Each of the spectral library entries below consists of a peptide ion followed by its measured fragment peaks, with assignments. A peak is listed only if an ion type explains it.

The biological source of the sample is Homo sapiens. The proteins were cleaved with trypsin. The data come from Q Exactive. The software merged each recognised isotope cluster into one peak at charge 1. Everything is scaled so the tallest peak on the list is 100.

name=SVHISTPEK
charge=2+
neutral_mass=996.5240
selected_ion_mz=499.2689
Peak m/z|norm. int.|assignment
147.113|18.5|y1
159.113|22.0|a2
173.127|2.3|internal-IS-28
201.123|3.7|internal-IS
223.155|9.8|internal-HI-28
227.103|2.7|internal-PE
251.149|9.1|internal-HI
276.156|2.2|y2
306.156|10.4|b3-18
324.166|31.8|b3
373.207|19.1|y3
437.250|4.3|b4
561.285|20.4|y5
607.320|4.4|b6-18
674.368|35.1|y6
811.430|100.0|y7
997.533|36.2|parent
Probability: 0.99

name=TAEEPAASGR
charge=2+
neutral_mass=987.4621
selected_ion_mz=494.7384
Peak m/z|norm. int.|assignment
145.097|23.5|a2
173.091|25.3|b2
240.132|5.6|internal-PAA
302.134|5.6|b3
319.171|4.5|y3
390.207|9.7|y4
558.298|100.0|y6
687.343|12.2|y7
798.364|4.0|y8-18
816.386|18.6|y8
Probability: 0.99

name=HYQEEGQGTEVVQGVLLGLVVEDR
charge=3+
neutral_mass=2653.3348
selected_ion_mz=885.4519
Peak m/z|norm. int.|assignment
175.118|12.9|y1
185.164|4.0|internal-VL-28
186.086|4.8|internal-GQ
199.143|1.6|internal-VV
213.159|1.8|internal-VL
228.134|5.3|internal-VQ
258.107|1.8|internal-QE
270.180|2.3|internal-GVL
284.195|1.7|internal-LLG
285.154|12.2|internal-VQG
290.145|7.8|y2
301.128|2.3|b2
328.188|2.3|internal-EVV
383.267|1.5|internal-GVLL
398.238|1.7|internal-QGVL
419.187|5.8|y3
465.190|2.0|b8(2+)
518.255|17.1|y4
558.232|2.2|b4
617.327|19.9|y5
620.769|2.3|b11-18(2+)
687.277|7.3|b5
730.414|16.1|y6
769.417|1.7|y7-18
787.428|100.0|y7
872.352|12.2|b7
900.513|39.6|y8
929.372|4.7|b8
1012.411|7.4|b9-18
1013.597|41.4|y9
1112.669|6.7|y10
1141.452|27.4|b10-18
1159.466|9.6|b10
1169.688|37.8|y11
1258.531|54.5|b11
1297.747|23.5|y12
1357.595|40.0|b12
1396.811|12.2|y13
1485.666|4.5|b13
1524.667|6.7|b14-18
1542.678|83.0|b14
1641.757|10.3|b15
Probability: 0.99

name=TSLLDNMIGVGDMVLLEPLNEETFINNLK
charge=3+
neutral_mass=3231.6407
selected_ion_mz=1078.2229
Peak m/z|norm. int.|assignment
147.112|1.8|y1
199.179|1.8|internal-LL-28
227.173|2.1|internal-LL
228.133|1.2|internal-LN
284.160|1.9|b3-18
325.188|2.3|internal-PLN
374.238|1.6|y3
488.283|6.7|y4
530.278|1.8|b5
601.369|2.0|y5
748.432|3.0|y6
775.365|2.2|b7
849.482|5.9|y7
871.437|2.3|b8-17
888.454|2.3|b8
945.479|2.7|b9
978.521|2.3|y8
1044.551|2.3|b10
1107.550|2.0|y9
1216.590|5.6|b12
1221.599|4.9|y10
1347.624|6.7|b13
1431.740|100.0|y12
1446.699|2.6|b14
1560.775|19.8|y13
1673.855|8.9|y14
Probability: 0.99